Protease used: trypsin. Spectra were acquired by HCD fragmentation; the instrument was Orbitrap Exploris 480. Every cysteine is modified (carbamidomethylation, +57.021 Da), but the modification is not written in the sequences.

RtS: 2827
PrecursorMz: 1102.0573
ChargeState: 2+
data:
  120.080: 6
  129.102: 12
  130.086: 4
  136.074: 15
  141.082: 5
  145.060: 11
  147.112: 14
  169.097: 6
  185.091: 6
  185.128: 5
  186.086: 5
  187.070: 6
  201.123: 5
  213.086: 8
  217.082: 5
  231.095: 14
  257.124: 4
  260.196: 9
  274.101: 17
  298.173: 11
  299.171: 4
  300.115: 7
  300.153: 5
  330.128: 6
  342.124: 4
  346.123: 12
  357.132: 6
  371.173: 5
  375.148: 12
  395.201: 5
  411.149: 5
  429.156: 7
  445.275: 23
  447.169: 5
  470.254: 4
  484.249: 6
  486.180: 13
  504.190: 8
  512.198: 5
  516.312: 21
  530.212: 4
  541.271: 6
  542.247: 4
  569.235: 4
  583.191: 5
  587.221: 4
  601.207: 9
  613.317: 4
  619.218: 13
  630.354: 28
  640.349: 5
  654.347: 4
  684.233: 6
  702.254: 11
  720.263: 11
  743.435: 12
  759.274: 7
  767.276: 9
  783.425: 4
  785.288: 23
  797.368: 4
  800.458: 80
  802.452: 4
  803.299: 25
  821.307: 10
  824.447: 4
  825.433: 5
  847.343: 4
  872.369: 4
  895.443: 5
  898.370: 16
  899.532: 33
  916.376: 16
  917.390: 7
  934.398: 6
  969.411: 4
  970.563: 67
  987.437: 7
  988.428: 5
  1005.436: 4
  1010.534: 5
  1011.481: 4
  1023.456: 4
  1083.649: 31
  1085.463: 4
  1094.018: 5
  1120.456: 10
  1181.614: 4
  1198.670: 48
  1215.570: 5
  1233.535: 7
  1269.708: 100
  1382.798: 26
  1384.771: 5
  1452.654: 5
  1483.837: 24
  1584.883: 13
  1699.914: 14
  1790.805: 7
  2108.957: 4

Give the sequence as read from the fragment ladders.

A precursor at m/z 1102.0573 with charge 2+ means a neutral mass of 2202.100 Da.

y series, read from the C-terminus, beginning at water plus a proton (19.018):
y1 147.112: +128.094 = K
y2 260.196: +113.084 = L/I
y4 445.275: +185.079 = possibly A + N, or G + Q
y5 516.312: +71.037 = A
y6 630.354: +114.042 = N
y8 800.458: +170.104 = possibly A + V, or G + L/I
y9 899.532: +99.074 = V
y10 970.563: +71.031 = A
y11 1083.649: +113.086 = L/I
y12 1198.670: +115.021 = D
y13 1269.708: +71.038 = A
y14 1382.798: +113.090 = L/I
y15 1483.837: +101.039 = T
y16 1584.883: +101.046 = T
y17 1699.914: +115.031 = D
Going from the last y ion to the whole peptide (MH+): 503.19 = an unread stretch

For the b series, read from the N-terminus and start from a proton (1.007):
b2 145.060: +144.053 = possibly G + S
b3 274.101: +129.041 = E
b4 375.148: +101.047 = T
b5 504.190: +129.042 = E
b6 619.218: +115.028 = D
b7 720.263: +101.045 = T
b8 821.307: +101.044 = T
b9 934.398: +113.091 = L/I
b10 1005.436: +71.038 = A
b11 1120.456: +115.020 = D
b12 1233.535: +113.079 = L/I

These singly charged ions give only part of the sequence: [gap 144.053]ETEDTTLADLAV[gap 170.104]NA[gap 185.079]LK. L is written for L/I.

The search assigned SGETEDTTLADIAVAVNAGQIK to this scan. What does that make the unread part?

SG accounts for the 144.053 gap (calc. 144.053).
AV accounts for the 170.104 gap (calc. 170.106).
GQ accounts for the 185.079 gap (calc. 185.080).
Total: 2202.102 Da calculated, 2202.100 Da from the precursor.

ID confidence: almost certain
Peak assignments: y1-H2O+ at 129.10; y1-NH3+ at 130.09; b2+ at 145.06; y1+ at 147.11; internal-LA at 185.13; internal-NA at 186.09; internal-GE at 187.07; internal-ET-H2O at 213.09; internal-DT at 217.08; internal-ET at 231.10; internal-AGQ at 257.12; y2+ at 260.20; b3+ at 274.10; internal-GQI at 299.17; internal-LAD at 300.15; internal-TED at 346.12; b4+ at 375.15; y4+ at 445.28; internal-TEDT at 447.17; b5-H2O+ at 486.18; b5+ at 504.19; y5+ at 516.31; b6-H2O+ at 601.21; b6+ at 619.22; y6+ at 630.35; b7-H2O+ at 702.25; b7+ at 720.26; y8-NH3+ at 783.43; y8+ at 800.46; b8-H2O+ at 803.30; b8+ at 821.31; y9+ at 899.53; b9-H2O+ at 916.38; b9+ at 934.40; y10+ at 970.56; b10+ at 1005.44; y11+ at 1083.65; b11+ at 1120.46; y12+ at 1198.67; b12+ at 1233.54; y13+ at 1269.71; y14+ at 1382.80; y15+ at 1483.84; y16+ at 1584.88; y17+ at 1699.91